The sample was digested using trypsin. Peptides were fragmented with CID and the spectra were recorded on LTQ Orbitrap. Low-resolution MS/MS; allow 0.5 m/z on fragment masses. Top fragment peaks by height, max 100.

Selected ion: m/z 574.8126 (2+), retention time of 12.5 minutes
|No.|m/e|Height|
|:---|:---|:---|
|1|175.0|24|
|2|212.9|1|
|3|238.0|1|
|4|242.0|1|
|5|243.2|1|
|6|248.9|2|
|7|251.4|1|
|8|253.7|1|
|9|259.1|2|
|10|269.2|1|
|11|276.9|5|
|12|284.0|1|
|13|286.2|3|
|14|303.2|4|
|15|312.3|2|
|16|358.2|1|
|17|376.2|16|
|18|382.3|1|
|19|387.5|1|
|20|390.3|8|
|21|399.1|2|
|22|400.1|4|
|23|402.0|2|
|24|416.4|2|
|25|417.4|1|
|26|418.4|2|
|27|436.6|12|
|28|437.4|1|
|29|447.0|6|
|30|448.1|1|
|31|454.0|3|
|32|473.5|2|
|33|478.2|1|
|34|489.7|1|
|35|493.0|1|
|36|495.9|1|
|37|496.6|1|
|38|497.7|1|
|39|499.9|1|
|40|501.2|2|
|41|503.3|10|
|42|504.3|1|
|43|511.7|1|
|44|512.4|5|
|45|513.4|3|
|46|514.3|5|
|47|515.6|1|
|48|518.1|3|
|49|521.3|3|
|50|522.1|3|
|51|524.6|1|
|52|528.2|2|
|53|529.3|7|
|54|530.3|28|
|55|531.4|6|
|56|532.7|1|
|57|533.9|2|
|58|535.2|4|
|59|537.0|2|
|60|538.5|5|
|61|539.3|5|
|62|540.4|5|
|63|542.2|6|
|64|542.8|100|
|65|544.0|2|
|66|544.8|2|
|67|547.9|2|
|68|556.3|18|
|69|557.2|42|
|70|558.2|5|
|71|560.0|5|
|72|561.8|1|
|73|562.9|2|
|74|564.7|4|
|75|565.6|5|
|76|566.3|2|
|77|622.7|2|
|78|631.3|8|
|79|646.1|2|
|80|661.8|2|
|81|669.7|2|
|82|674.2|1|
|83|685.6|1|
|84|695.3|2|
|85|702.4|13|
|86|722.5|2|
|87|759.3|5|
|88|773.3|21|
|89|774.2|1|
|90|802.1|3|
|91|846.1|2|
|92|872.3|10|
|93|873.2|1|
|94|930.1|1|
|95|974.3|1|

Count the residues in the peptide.
Residue count: 11.

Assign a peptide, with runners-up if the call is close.
M[+15.9949]EVAAKLSGAR - 99%

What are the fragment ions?
y1: 175.0
b2-H2O: 259.1
b2: 276.9
y3: 303.2
b3: 376.2
y4: 390.3
y9 2+: 436.6
b4: 447.0
b4 isotope: 448.1
y5: 503.3
y5 isotope: 504.3
b5: 518.1
y6: 631.3
b6: 646.1
y7: 702.4
b7: 759.3
y8: 773.3
y8 isotope: 774.2
y9: 872.3
y9 isotope: 873.2